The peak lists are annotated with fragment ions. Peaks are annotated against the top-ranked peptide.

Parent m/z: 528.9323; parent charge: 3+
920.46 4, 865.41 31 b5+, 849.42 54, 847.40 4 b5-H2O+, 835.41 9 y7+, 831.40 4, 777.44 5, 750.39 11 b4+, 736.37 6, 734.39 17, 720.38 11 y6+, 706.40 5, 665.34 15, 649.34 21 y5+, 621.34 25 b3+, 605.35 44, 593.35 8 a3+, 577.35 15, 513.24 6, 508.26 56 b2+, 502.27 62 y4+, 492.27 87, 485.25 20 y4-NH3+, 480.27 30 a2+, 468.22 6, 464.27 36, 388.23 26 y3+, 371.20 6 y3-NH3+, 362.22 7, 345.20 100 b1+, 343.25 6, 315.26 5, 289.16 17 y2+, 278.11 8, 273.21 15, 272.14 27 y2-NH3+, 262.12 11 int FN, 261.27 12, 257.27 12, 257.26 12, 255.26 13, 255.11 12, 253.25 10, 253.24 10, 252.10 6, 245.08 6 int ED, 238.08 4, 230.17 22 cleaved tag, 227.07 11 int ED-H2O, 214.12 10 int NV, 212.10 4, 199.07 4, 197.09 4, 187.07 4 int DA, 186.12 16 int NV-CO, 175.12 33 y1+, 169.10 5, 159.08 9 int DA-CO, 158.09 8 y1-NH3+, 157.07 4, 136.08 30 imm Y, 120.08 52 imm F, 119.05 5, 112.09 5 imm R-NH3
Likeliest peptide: [TMT6plex]-DYLEDAFNVNR
Match probability: 99%
PTMs: a TMT 6/10/11-plex tag on the N-terminus; Elemental formula: C67[13C]4H106N17[15N]O23; Error: -2.0 ppm; Matched intensity: 60%; Cleavages seen: 10 of 10; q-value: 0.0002; From protein: Legumin A (LEGA, P02857); Position in protein: 218-228; Neutral mass: 1583.775 Da; Order taken from the database: none

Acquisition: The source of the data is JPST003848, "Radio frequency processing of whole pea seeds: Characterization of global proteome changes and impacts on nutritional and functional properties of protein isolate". Material from Lathyrus oleraceus subsp. oleraceus was analysed. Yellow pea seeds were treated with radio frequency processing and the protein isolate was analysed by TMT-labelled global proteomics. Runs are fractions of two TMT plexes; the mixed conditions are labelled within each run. The sample: material: seed protein isolate. The digest was prepared with trypsin. For these measurements the instrument was Q Exactive.